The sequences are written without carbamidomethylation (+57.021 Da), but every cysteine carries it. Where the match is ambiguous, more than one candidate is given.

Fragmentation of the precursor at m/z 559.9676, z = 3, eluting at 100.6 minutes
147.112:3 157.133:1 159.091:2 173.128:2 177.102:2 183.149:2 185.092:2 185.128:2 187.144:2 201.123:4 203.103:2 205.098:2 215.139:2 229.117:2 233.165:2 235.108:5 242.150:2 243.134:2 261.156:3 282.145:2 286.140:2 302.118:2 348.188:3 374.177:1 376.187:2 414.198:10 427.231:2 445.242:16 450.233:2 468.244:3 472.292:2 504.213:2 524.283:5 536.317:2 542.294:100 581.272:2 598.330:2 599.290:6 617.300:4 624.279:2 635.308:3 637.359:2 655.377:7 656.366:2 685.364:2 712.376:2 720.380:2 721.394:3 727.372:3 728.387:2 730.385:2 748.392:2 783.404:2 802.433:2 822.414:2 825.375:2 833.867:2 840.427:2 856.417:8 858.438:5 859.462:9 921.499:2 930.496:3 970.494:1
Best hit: TTTMSILAGFIPPSGGK, very high, 99%
Mods: none | Theoretical neutral mass: 1676.8807 Da | Precursor mass error: +0.1 ppm | Bond coverage: 10 of 16 | From protein: ABC transporter domain-containing protein (g.37359, A0A1B6GZC0) | Location: 110-126 | Observed mass: 1676.881 Da | Order not fixed by the main ion series: T3-I6, G9-F10
Annotated peaks:
147.112 3 y1
157.133 1 internal LA-CO
159.091 2 ?
173.128 2 internal SI-CO
177.102 2 internal GF-CO
183.149 2 ?
185.092 2 b2-H2O
185.128 2 internal LA
187.144 2 ?
201.123 4 internal SI
203.103 2 b2
205.098 2 internal GF
215.139 2 ?
229.117 2 ?
233.165 2 ?
235.108 5 ?
242.150 2 internal LAG
243.134 2 ?
261.156 3 y3
282.145 2 internal PPS
286.140 2 b3-H2O
302.118 2 ?
348.188 3 y4
374.177 1 ?
376.187 2 ?
414.198 10 ?
427.231 2 y5-H2O
445.242 16 y5
450.233 2 ?
468.244 3 ?
472.292 2 ?
504.213 2 b5-H2O
524.283 5 y6-H2O
536.317 2 ?
542.294 100 y6
581.272 2 ?
598.330 2 ?
599.290 6 ?
617.300 4 b6-H2O
624.279 2 ?
635.308 3 b6
637.359 2 y7-H2O
655.377 7 y7
656.366 2 ?
685.364 2 ?
712.376 2 ?
720.380 2 ?
721.394 3 ?
727.372 3 ?
728.387 2 ?
730.385 2 b7-H2O
748.392 2 b7
783.404 2 ?
802.433 2 ?
822.414 2 ?
825.375 2 ?
833.867 2 ?
840.427 2 ?
856.417 8 ?
858.438 5 b9-H2O
859.462 9 y9
921.499 2 ?
930.496 3 y10
970.494 1 ?

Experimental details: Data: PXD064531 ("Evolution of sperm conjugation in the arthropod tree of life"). The protease here was trypsin. The mass spectrometer used for acquisition was Orbitrap Fusion Lumos.